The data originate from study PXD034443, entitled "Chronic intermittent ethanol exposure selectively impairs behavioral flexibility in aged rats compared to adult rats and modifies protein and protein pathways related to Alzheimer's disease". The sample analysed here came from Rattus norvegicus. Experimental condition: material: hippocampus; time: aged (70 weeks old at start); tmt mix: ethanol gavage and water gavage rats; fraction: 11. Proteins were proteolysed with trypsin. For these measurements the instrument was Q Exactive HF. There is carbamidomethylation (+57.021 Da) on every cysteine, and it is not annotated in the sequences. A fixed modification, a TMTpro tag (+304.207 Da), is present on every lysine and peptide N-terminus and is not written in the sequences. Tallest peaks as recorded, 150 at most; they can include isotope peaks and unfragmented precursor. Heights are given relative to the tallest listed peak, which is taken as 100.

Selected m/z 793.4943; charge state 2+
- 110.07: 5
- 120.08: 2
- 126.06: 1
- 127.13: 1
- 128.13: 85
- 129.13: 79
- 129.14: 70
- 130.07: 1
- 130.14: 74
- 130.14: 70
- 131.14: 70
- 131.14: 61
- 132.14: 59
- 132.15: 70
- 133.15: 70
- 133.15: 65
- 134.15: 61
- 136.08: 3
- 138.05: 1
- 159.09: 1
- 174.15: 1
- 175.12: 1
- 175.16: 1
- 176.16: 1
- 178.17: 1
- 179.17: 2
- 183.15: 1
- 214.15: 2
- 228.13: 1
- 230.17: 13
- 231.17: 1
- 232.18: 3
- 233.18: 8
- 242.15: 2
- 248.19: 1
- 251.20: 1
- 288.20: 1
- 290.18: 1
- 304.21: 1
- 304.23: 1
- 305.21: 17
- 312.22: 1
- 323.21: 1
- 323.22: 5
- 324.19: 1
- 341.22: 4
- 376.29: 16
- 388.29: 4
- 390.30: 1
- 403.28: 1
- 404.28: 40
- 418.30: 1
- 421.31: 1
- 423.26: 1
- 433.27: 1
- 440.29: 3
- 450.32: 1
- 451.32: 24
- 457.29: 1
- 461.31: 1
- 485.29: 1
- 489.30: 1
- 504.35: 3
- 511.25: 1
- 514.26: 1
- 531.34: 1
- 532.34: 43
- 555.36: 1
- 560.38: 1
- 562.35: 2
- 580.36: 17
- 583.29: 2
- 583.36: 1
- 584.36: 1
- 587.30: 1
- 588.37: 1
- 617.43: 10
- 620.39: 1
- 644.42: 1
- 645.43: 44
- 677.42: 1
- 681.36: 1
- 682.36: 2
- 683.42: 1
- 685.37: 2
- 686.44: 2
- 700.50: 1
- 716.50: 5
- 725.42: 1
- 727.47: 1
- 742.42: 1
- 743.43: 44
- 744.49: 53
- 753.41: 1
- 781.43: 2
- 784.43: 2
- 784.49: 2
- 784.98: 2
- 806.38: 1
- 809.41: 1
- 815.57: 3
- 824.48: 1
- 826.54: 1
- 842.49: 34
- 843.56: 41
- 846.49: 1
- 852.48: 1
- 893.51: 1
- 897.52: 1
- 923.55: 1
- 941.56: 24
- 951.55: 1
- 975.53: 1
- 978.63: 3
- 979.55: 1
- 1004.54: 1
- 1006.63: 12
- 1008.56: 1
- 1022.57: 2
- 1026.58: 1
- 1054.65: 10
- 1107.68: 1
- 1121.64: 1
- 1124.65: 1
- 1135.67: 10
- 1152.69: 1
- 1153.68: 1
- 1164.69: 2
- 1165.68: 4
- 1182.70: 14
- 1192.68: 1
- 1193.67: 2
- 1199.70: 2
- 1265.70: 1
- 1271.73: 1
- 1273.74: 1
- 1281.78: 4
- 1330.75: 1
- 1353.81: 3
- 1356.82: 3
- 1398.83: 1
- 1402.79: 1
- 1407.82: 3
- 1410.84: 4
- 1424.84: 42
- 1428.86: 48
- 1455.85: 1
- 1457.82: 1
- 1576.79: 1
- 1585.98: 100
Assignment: VQIVVYEK
Probability correct: 99%
Mods: only the fixed ones
Elemental formula: C62[13C]14H126N12[15N]4O19
Error: +0.3 ppm
Share of listed intensity explained: 86%
Cleavages seen: 7 of 7
Protein match: Pcyox1l protein (Pcyox1l, B5DEI0)
Protein's organism: Rattus norvegicus
Measured neutral mass: 1584.974 Da
Residues the ladder does not order: none
Peaks accounted for:
m/z 127.13: tag reporter
m/z 128.13: tag reporter
m/z 129.13: tag reporter
m/z 129.14: tag reporter
m/z 130.14: tag reporter
m/z 130.14: tag reporter
m/z 131.14: tag reporter
m/z 131.14: tag reporter
m/z 132.14: tag reporter
m/z 132.15: tag reporter
m/z 133.15: tag reporter
m/z 133.15: tag reporter
m/z 134.15: tag reporter
m/z 136.08: immonium Y
m/z 214.15: internal QI-CO
m/z 242.15: internal QI
m/z 305.21: intact tag
m/z 341.22: internal QIV
m/z 376.29: a1
m/z 404.28: b1
m/z 440.29: internal QIVV
m/z 451.32: y1
m/z 504.35: a2
m/z 532.34: b2
m/z 562.35: y2-H2O
m/z 580.36: y2
m/z 617.43: a3
m/z 645.43: b3
m/z 716.50: a4
m/z 725.42: y3-H2O
m/z 727.47: b4-NH3
m/z 743.43: y3
m/z 744.49: b4
m/z 784.49: p-H2O^2
m/z 784.98: p-NH3^2
m/z 815.57: a5
m/z 824.48: y4-H2O
m/z 826.54: b5-NH3
m/z 842.49: y4
m/z 843.56: b5
m/z 923.55: y5-H2O
m/z 941.56: y5
m/z 978.63: a6
m/z 1006.63: b6
m/z 1054.65: y6
m/z 1107.68: a7
m/z 1135.67: b7
m/z 1164.69: y7-H2O
m/z 1165.68: y7-NH3
m/z 1182.70: y7
m/z 1585.98: p